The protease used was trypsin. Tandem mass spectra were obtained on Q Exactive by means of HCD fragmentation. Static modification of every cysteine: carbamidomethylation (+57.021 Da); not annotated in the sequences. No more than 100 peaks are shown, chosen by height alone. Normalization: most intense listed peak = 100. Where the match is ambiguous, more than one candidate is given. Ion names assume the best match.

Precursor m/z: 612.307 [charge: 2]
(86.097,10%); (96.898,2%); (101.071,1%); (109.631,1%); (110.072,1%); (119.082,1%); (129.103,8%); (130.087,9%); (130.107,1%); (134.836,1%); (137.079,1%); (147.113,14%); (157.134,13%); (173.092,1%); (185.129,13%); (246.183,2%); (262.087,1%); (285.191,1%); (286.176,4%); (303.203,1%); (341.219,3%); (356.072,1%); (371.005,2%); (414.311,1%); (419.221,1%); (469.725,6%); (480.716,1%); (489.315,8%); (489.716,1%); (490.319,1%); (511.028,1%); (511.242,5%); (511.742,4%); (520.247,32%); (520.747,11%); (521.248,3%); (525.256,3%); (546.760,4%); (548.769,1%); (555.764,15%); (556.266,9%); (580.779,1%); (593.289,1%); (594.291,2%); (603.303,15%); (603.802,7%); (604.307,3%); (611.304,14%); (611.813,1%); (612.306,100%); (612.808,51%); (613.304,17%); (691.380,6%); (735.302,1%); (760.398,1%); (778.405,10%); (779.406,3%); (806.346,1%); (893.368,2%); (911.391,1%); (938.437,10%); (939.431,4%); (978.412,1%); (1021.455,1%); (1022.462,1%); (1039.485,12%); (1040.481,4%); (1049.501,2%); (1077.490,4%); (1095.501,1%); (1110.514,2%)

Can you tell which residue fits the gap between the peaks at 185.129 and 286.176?
It works out to 101.047, which fits threonine (T) (residue mass 101.048).

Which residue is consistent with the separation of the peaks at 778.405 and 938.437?
The step is 160.032; cysteine (C) with carbamidomethylation has residue mass 160.031 and matches it.

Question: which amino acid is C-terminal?
It is lysine (K).

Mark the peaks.
147.11 y1 +K; 246.18 y2 +V; 489.32 y4 +RS; 691.38 y6 +SD; 778.41 y7 +S; 938.44 y8 +C; 469.73 y8²⁺; 1039.49 y9 +T; 520.25 y9²⁺; 1110.51 y10 +A; 555.76 y10²⁺; 185.13 b2 +LA; 286.18 b3 +T; 735.30 b7; 489.72 b9²⁺ +RS; 1077.49 b10 +V; 129.10 y1-H2O; 130.09 y1-NH3; 760.40 y7-H2O; 511.24 y9-H2O²⁺; 546.76 y10-H2O²⁺; 480.72 b9-H2O²⁺; 157.13 a2; 1049.50 a10; 603.30 precursor-H2O²⁺; 612.31 precursor²⁺; 173.09 internal AT; 262.09 internal TC; 86.10 L/I immonium; 130.11 y1-H2O 13C; 490.32 y4 13C; 511.74 y9-H2O²⁺ 13C; 520.75 y9²⁺ 13C; 521.25 y9²⁺ 13C2; 556.27 y10²⁺ 13C; 603.80 precursor-H2O²⁺ 13C; 604.31 precursor-H2O²⁺ 13C2; 612.81 precursor²⁺ 13C; 613.30 precursor²⁺ 13C2; 779.41 y7 13C; 1040.48 y9 13C

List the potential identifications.
LATCSSDRSVK
Probability: 0.99

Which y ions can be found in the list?
y1, y2, y4, y6, y7, y8, y9 and y10.

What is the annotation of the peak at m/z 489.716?
m/z 489.716 is labelled b9²⁺, which refers to the first 9 residues (LATCSSDRS), charge 2+.